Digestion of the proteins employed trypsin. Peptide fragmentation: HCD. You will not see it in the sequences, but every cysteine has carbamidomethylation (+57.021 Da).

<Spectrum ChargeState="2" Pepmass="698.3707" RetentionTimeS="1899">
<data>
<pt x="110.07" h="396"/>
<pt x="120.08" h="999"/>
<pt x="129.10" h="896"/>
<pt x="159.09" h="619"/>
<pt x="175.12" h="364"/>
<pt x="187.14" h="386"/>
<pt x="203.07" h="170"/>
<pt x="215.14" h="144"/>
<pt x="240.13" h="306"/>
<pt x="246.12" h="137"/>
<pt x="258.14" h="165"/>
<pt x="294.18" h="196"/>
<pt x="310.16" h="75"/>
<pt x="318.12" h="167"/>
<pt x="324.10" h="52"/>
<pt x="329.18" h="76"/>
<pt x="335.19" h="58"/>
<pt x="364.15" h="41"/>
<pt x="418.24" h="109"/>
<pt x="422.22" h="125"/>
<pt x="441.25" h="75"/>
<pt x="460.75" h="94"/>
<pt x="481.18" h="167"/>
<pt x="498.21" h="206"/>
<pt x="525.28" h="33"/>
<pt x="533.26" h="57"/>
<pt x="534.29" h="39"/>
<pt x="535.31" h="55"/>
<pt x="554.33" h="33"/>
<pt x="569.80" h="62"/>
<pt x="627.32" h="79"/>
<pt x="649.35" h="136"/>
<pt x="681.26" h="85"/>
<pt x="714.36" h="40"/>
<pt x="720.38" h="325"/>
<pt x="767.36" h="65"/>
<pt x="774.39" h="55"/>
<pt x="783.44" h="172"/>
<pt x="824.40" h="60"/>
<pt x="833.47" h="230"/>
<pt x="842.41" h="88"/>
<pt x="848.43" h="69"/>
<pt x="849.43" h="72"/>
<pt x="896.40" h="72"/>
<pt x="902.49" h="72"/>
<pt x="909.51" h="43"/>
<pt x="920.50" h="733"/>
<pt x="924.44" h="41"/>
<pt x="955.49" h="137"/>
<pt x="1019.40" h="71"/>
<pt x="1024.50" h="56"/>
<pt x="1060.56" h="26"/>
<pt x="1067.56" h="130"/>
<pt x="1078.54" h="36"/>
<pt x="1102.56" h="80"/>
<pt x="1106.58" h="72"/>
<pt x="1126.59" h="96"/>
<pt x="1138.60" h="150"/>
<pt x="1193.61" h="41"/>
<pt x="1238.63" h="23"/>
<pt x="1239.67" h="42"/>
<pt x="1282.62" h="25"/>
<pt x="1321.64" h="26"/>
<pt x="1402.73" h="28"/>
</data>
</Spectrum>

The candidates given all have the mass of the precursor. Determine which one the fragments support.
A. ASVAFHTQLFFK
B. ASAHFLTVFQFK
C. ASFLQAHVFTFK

Answer: A

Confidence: 0.99
Explained peaks:
* 110.07 = Imm-H
* 120.08 = Imm-F
* 129.10 = y1-H2O
* 240.13 = b3-H2O
* 258.14 = b3
* 294.18 = y2
* 329.18 = b4
* 441.25 = y3
* 460.75 = y7++
* 525.28 = y8-H2O++
* 534.29 = y8++
* 554.33 = y4
* 569.80 = y9++
* 714.36 = b7
* 783.44 = y6
* 824.40 = b8-H2O
* 842.41 = b8
* 902.49 = y7-H2O
* 920.50 = y7
* 955.49 = b9
* 1067.56 = y8
* 1102.56 = b10
* 1138.60 = y9